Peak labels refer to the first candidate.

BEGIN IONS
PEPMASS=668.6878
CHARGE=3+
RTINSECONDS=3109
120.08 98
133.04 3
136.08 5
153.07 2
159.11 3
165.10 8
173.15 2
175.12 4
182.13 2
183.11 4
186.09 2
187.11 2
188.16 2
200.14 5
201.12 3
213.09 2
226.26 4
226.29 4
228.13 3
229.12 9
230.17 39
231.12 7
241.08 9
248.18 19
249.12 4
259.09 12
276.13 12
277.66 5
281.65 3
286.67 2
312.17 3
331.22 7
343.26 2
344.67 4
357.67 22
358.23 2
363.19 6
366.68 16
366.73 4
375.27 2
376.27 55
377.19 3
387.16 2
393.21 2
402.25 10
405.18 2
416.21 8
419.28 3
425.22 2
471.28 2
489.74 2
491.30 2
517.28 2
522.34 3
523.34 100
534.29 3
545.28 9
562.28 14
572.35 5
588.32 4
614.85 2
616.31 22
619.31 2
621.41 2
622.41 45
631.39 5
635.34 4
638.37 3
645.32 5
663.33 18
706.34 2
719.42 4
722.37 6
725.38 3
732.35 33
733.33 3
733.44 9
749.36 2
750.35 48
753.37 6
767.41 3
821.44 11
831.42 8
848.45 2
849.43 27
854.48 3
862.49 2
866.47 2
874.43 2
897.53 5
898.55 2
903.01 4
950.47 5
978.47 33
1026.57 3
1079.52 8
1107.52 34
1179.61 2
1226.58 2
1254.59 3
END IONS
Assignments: y1 at 376.27, y2 at 523.34, y3 at 622.41, y5 at 897.53, y6 at 1026.57, b1 at 331.22, b2 at 402.25, b3 at 562.28, b4 at 663.33, b6 at 849.43, b7 at 978.47, b8 at 1107.52, b9 at 1254.59, y4-NH3 at 733.44, b4-H2O at 645.32, b5-H2O at 732.35, b6-H2O at 831.42, a3 at 534.29, a4 at 635.34, a6 at 821.44, a8 at 1079.52, internal-SV-CO at 159.11, internal-SV at 187.11, internal-QV-CO at 200.14, internal-VE-CO at 201.12, internal-QV at 228.13, internal-VE at 229.12, internal-EE-H2O at 241.08, internal-EE at 259.09, internal-FQ at 276.13, internal-EFQ-H2O at 387.16, internal-EFQ at 405.18, immonium F at 120.08, immonium C(cam) at 133.04, whole tag at 230.17
Best match: (tmt)-TAC(cam)TSVEEFQVFK(tmt)
Certainty: confident
Mods: a TMT 6/10/11-plex tag on the N-terminus, carbamidomethylation on C3 and a TMT 6/10/11-plex tag on K13
Molecular formula: C84[13C]8H144N18[15N]2O27S
Precursor mass error: -1.2 ppm
Intensity explained: 66%
Bonds covered: 11 of 12
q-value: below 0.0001
Source protein: Transcription termination factor 4, mitochondrial (MTERF4, Q7Z6M4)
Organism: Homo sapiens

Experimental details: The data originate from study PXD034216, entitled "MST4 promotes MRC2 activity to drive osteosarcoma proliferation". Organism: Homo sapiens. Sample conditions: strain: SaOS-2; material: osteosarcoma cells; tmt mix: MST4 overexpression and empty vector control, three replicates each. Enzyme: trypsin. The instrument was Orbitrap Fusion, and the fragmentation method was HCD.